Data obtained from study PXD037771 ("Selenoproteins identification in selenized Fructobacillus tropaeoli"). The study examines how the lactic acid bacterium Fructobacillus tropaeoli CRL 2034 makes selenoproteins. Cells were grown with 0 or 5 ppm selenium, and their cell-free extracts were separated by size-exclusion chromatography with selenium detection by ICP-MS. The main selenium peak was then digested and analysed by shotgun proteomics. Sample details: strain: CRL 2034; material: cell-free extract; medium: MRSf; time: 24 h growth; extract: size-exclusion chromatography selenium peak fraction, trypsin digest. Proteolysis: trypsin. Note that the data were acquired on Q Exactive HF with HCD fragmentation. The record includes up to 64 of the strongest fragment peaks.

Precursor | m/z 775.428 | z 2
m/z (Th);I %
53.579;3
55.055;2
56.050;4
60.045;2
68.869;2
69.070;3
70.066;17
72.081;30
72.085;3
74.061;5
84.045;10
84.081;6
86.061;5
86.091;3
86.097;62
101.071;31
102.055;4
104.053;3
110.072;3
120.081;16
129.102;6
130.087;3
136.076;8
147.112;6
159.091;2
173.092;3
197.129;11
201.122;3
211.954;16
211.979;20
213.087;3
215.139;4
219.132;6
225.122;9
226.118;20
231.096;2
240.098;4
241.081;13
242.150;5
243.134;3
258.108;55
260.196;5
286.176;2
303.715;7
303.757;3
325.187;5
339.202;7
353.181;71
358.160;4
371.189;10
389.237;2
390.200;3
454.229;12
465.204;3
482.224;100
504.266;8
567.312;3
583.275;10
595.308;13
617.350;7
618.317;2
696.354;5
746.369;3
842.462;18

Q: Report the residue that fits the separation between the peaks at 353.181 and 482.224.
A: The interval measures 129.043 and matches glutamate (E), residue mass 129.043.

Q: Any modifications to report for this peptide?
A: Yes, it is modified: cyclisation to pyroglutamate on the N-terminus.

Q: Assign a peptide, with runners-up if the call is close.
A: [-17.0265]-QIQELIPQIDELK
Estimated confidence: 99%
Alternatives: none

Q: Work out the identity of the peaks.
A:
70.066	Imm-P
84.045	a1
84.081	Imm-K-NH3
86.097	Imm-L/I
101.071	Imm-Q
102.055	Imm-E
129.102	y1-H2O
130.087	y1-NH3
147.112	y1
197.129	a2
215.139	int EL-CO
225.122	b2
226.118	int PQ
240.098	int QE-H2O
242.150	int IQ
243.134	int EL
258.108	int QE
260.196	y2
325.187	a3
339.202	int IPQ
353.181	b3
358.160	int IDE
371.189	int IQE
389.237	y3
454.229	a4
482.224	b4
504.266	y4
567.312	a5
583.275	int PQIDE
595.308	b5
617.350	y5
696.354	int PQIDEL
842.462	y7